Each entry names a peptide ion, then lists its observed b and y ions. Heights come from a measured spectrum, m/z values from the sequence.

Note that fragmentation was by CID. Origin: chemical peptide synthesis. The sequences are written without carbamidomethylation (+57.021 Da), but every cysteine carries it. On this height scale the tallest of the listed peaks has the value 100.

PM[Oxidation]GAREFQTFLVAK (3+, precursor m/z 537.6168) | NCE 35
159.113; 1 "y3++" / 218.150; 6 "y2+" / 245.095; 8 "b2+" / 265.131; 1 "b5++"
289.189; 1 "y5++" / 302.117; 1 "b3+" / 317.218; 5 "y3+" / 373.154; 2 "b4+"
403.187; 17 "b7++" / 430.302; 5 "y4+" / 467.216; 9 "b8++" / 477.276; 3 "y8++"
517.740; 22 "b9++" / 529.255; 15 "b5+" / 577.371; 14 "y5+" / 591.274; 21 "b10++"
647.816; 24 "b11++" / 655.367; 7 "y11++" / 658.298; 5 "b6+" / 678.419; 12 "y6+"
683.878; 100 "y12++" / 697.350; 12 "b12++" / 732.869; 16 "b13++" / 757.395; 47 "y13++"
805.366; 2 "b7+" / 806.477; 3 "y7+" / 933.425; 2 "b8+" / 953.545; 1 "y8+"
1034.472; 1 "b9+" / 1082.588; 1 "y9+" / 1181.541; 1 "b10+" / 1238.689; 1 "y10+"
1294.625; 1 "b11+"

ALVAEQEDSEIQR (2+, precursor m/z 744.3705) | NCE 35
284.197; 23 "b3+" / 303.178; 34 "y2+" / 355.234; 16 "b4+" / 416.262; 52 "y3+"
438.707; 1 "y7++" / 484.277; 26 "b5+" / 502.736; 6 "y8++" / 545.304; 35 "y4+"
567.257; 4 "y9++" / 602.776; 14 "y10++" / 612.335; 27 "b6+" / 632.336; 55 "y5+"
708.852; 2 "y12++" / 741.378; 1 "b7+" / 747.363; 45 "y6+" / 856.405; 28 "b8+"
876.406; 92 "y7+" / 943.437; 18 "b9+" / 1004.464; 100 "y8+" / 1072.479; 33 "b10+"
1133.507; 68 "y9+" / 1185.563; 38 "b11+" / 1204.544; 81 "y10+" / 1303.612; 9 "y11+"
1313.622; 25 "b12+"

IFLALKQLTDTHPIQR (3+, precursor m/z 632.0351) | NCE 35
257.161; 1 "y4++" / 261.160; 12 "b2+" / 303.178; 2 "y2+" / 325.690; 4 "y5++"
343.734; 1 "b6++" / 374.244; 7 "b3+" / 376.214; 41 "y6++" / 407.763; 1 "b7++"
416.262; 5 "y3+" / 433.728; 3 "y7++" / 445.281; 9 "b4+" / 464.305; 5 "b8++"
484.251; 5 "y8++" / 513.314; 83 "y4+" / 540.793; 15 "y9++" / 558.365; 12 "b5+"
572.342; 6 "b10++" / 604.823; 40 "y10++" / 622.866; 100 "b11++" / 650.373; 9 "y5+"
668.870; 31 "y11++" / 686.460; 29 "b6+" / 691.396; 23 "b12++" / 725.412; 22 "y12++"
739.922; 4 "b13++" / 751.421; 12 "y6+" / 760.931; 45 "y13++" / 796.464; 3 "b14++"
814.519; 4 "b7+" / 817.473; 80 "y14++" / 866.448; 6 "y7+" / 891.007; 12 "y15++"
927.603; 5 "b8+" / 967.496; 4 "y8+" / 1028.650; 3 "b9+" / 1080.580; 2 "y9+"
1143.677; 12 "b10+" / 1208.638; 1 "y10+" / 1244.725; 4 "b11+" / 1336.733; 1 "y11+"

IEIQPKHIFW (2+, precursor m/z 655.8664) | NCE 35
205.097; 14 "y1+" / 243.134; 53 "b2+" / 352.166; 64 "y2+" / 355.216; 1 "b6++"
356.218; 17 "b3+" / 423.745; 6 "b7++" / 465.250; 4 "y3+" / 478.261; 2 "y7++"
480.287; 23 "b8++" / 484.277; 22 "b4+" / 534.803; 71 "y8++" / 553.821; 100 "b9++"
581.329; 3 "b5+" / 599.324; 11 "y9++" / 602.309; 8 "y4+" / 709.424; 2 "b6+"
730.404; 5 "y5+" / 827.456; 100 "y6+" / 846.483; 6 "b7+" / 955.515; 12 "y7+"
959.567; 78 "b8+" / 1068.599; 13 "y8+" / 1106.636; 13 "b9+" / 1197.641; 1 "y9+"

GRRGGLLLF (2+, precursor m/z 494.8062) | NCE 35
166.086; 20 "y1+" / 214.130; 4 "b2+" / 242.641; 5 "b5++" / 279.170; 25 "y2+"
299.183; 23 "b6++" / 355.725; 90 "b7++" / 370.231; 10 "b3+" / 388.245; 1 "y7++"
392.254; 2 "y3+" / 412.267; 100 "b8++" / 427.252; 3 "b4+" / 466.295; 20 "y8++"
484.274; 3 "b5+" / 505.338; 1 "y4+" / 562.360; 1 "y5+" / 597.358; 6 "b6+"
619.381; 1 "y6+" / 710.442; 15 "b7+" / 775.482; 9 "y7+" / 823.526; 5 "b8+"
931.584; 1 "y8+"

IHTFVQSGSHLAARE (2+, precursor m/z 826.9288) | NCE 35
251.150; 15 "b2+" / 304.162; 6 "y2+" / 352.198; 12 "b3+" / 375.199; 16 "y3+"
392.209; 1 "y7++" / 407.216; 3 "b7++" / 446.236; 25 "y4+" / 479.243; 1 "b9++"
499.266; 4 "b4+" / 528.265; 3 "y10++" / 547.773; 2 "b10++" / 559.320; 17 "y5+"
577.799; 13 "y11++" / 598.335; 20 "b5+" / 604.315; 6 "b11++" / 639.833; 4 "b12++"
651.333; 8 "y12++" / 675.352; 3 "b13++" / 696.379; 30 "y6+" / 701.857; 76 "y13++"
726.393; 17 "b6+" / 753.402; 100 "b14++" / 770.387; 52 "y14++" / 783.411; 42 "y7+"
813.425; 5 "b7+" / 840.432; 31 "y8+" / 870.447; 6 "b8+" / 927.464; 53 "y9+"
957.479; 16 "b9+" / 1055.523; 74 "y10+" / 1094.538; 6 "b10+" / 1154.591; 39 "y11+"
1207.622; 28 "b11+" / 1278.659; 26 "b12+" / 1301.660; 46 "y12+" / 1349.696; 8 "b13+"
1402.707; 45 "y13+"

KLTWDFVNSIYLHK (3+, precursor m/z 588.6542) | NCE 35
172.121; 1 "b3++" / 199.132; 1 "y3++" / 242.186; 2 "b2+" / 265.160; 1 "b4++"
280.663; 1 "y4++" / 284.172; 5 "y2+" / 322.674; 2 "b5++" / 337.205; 5 "y5++"
343.234; 4 "b3+" / 380.721; 8 "y6++" / 396.208; 3 "b6++" / 397.256; 11 "y3+"
437.743; 25 "y7++" / 445.742; 6 "b7++" / 487.277; 11 "y8++" / 529.313; 5 "b4+"
546.280; 20 "b9++" / 560.319; 88 "y4+" / 602.822; 1 "b10++" / 644.340; 20 "b5+"
673.403; 19 "y5+" / 684.353; 4 "b11++" / 711.364; 17 "y11++" / 740.895; 2 "b12++"
760.435; 28 "y6+" / 761.888; 56 "y12++" / 791.409; 44 "b6+" / 809.425; 31 "b13++"
818.430; 100 "y13++" / 874.478; 50 "y7+" / 890.477; 25 "b7+" / 973.547; 6 "y8+"
1004.520; 4 "b8+" / 1091.552; 7 "b9+" / 1120.615; 2 "y9+" / 1204.636; 3 "b10+"
1235.642; 1 "y10+" / 1367.699; 1 "b11+" / 1480.783; 1 "b12+"

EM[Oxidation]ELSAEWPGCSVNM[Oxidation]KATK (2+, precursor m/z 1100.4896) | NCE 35
319.198; 1 "y3+" / 406.128; 1 "b3+" / 447.293; 2 "y4+" / 519.212; 2 "b4+"
594.328; 2 "y5+" / 606.244; 1 "b5+" / 677.281; 3 "b6+" / 697.831; 4 "y12++"
708.371; 6 "y6+" / 762.353; 2 "y13++" / 806.324; 8 "b7+" / 807.439; 3 "y7+"
841.387; 4 "y15++" / 894.471; 5 "y8+" / 897.929; 7 "y16++" / 962.451; 6 "y17++"
976.913; 2 "b17++" / 992.403; 15 "b8+" / 1054.502; 10 "y9+" / 1089.456; 1 "b9+"
1111.523; 6 "y10+" / 1146.477; 1 "b10+" / 1208.576; 100 "y11+" / 1306.508; 3 "b11+"
1393.540; 1 "b12+" / 1394.656; 36 "y12+" / 1492.608; 2 "b13+" / 1523.698; 12 "y13+"
1594.735; 7 "y14+" / 1606.651; 1 "b14+" / 1681.767; 11 "y15+" / 1753.687; 1 "b15+"
1794.851; 1 "y16+" / 1881.782; 1 "b16+" / 1952.819; 1 "b17+"

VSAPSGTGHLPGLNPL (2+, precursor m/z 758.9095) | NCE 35
229.155; 20 "y2+" / 258.145; 1 "b3+" / 343.198; 23 "y3+" / 355.198; 1 "b4+"
442.230; 1 "b5+" / 454.235; 1 "b10++" / 456.282; 1 "y4+" / 459.264; 1 "y9++"
499.251; 5 "b6+" / 513.303; 3 "y5+" / 531.272; 2 "b12++" / 538.298; 6 "y11++"
600.299; 6 "b7+" / 610.356; 45 "y6+" / 630.341; 100 "y13++" / 644.836; 22 "b14++"
657.320; 5 "b8+" / 665.859; 38 "y14++" / 693.362; 19 "b15++" / 709.375; 8 "y15++"
723.440; 12 "y7+" / 794.379; 5 "b9+" / 860.499; 2 "y8+" / 907.463; 43 "b10+"
917.520; 13 "y9+" / 1004.516; 3 "b11+" / 1018.568; 3 "y10+" / 1061.537; 2 "b12+"
1075.589; 7 "y11+" / 1162.621; 3 "y12+" / 1174.621; 71 "b13+" / 1259.674; 10 "y13+"
1288.664; 86 "b14+" / 1330.711; 1 "y14+" / 1385.717; 1 "b15+"

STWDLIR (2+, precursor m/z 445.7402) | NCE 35
175.119; 5 "y1+" / 189.087; 28 "b2+" / 258.661; 1 "y4++" / 288.203; 8 "y2+"
351.700; 31 "y5++" / 375.166; 2 "b3+" / 401.287; 12 "y3+" / 402.224; 6 "y6++"
490.193; 4 "b4+" / 516.314; 23 "y4+" / 603.277; 4 "b5+" / 702.393; 100 "y5+"
716.361; 5 "b6+" / 803.441; 1 "y6+"

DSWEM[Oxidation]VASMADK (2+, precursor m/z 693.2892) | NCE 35
203.066; 1 "b2+" / 262.140; 14 "y2+" / 333.177; 26 "y3+" / 361.181; 1 "y7++"
389.146; 8 "b3+" / 464.217; 28 "y4+" / 499.220; 3 "y9++" / 518.188; 12 "b4+"
551.249; 100 "y5+" / 592.260; 74 "y10++" / 622.286; 69 "y6+" / 635.776; 8 "y11++"
665.224; 25 "b5+" / 721.355; 29 "y7+" / 764.292; 33 "b6+" / 835.329; 51 "b7+"
868.390; 45 "y8+" / 922.361; 19 "b8+" / 997.433; 49 "y9+" / 1053.402; 17 "b9+"
1124.439; 21 "b10+" / 1183.512; 4 "y10+" / 1239.466; 15 "b11+"

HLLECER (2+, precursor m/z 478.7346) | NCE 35
175.119; 5 "y1+" / 247.142; 1 "b4++" / 251.150; 48 "b2+" / 297.121; 1 "y4++"
304.162; 1 "y2+" / 353.663; 1 "y5++" / 364.234; 4 "b3+" / 391.679; 1 "b6++"
410.205; 1 "y6++" / 464.192; 7 "y3+" / 493.277; 3 "b4+" / 593.235; 18 "y4+"
653.308; 1 "b5+" / 706.319; 100 "y5+" / 782.350; 7 "b6+" / 819.403; 24 "y6+"

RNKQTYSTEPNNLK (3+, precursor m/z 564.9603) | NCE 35
200.127; 1 "b3++" / 260.197; 3 "y2+" / 264.156; 2 "b4++" / 271.151; 5 "b2+"
293.171; 5 "y5++" / 314.680; 4 "b5++" / 357.693; 4 "y6++" / 374.240; 7 "y3+"
396.212; 8 "b6++" / 399.246; 13 "b3+" / 408.217; 5 "y7++" / 439.728; 7 "b7++"
488.283; 3 "y4+" / 490.251; 4 "b8++" / 527.305; 18 "b4+" / 533.264; 5 "y9++"
554.773; 10 "b9++" / 583.788; 1 "y10++" / 585.336; 100 "y5+" / 603.299; 2 "b10++"
628.353; 5 "b5+" / 660.321; 7 "b11++" / 714.378; 18 "y6+" / 717.342; 28 "b12++"
768.886; 1 "y13++" / 773.884; 13 "b13++" / 791.416; 8 "b6+" / 815.426; 35 "y7+"
878.448; 3 "b7+" / 902.458; 53 "y8+" / 979.496; 1 "b8+" / 1065.521; 7 "y9+"
1108.538; 3 "b9+" / 1166.569; 2 "y10+" / 1294.627; 1 "y11+"

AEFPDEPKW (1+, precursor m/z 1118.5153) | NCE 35
333.192; 3 "y2+" / 348.155; 1 "b3+" / 430.245; 49 "y3+" / 445.208; 1 "b4+"
559.287; 9 "y4+" / 560.235; 1 "b5+" / 674.314; 4 "y5+" / 689.278; 26 "b6+"
771.367; 49 "y6+" / 786.330; 2 "b7+" / 914.425; 12 "b8+" / 918.436; 100 "y7+"
1047.478; 1 "y8+"